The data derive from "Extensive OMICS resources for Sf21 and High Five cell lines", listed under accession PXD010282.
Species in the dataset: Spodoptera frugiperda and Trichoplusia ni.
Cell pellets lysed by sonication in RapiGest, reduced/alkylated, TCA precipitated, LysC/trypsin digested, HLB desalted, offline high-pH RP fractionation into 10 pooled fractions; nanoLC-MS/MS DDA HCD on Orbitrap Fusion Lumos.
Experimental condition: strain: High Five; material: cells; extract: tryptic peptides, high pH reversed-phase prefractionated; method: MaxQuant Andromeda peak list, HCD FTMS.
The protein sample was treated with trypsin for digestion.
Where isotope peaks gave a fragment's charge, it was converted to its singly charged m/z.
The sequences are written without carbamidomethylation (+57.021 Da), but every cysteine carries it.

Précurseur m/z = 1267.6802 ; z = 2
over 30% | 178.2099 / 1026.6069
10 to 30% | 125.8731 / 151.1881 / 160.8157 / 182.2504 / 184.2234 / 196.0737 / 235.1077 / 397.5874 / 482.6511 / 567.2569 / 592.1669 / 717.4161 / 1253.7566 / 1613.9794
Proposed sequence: SFANFIDTNGTIVQPLVINEITK
Probability correct: 60%
Other possibilities: something unlisted 40%
Precursor neutral mass: 2533.346 Da
Marked peaks: 717.42: y6 | 1253.76: y11 | 235.11: b2 +SF | 567.26: b5 +ANF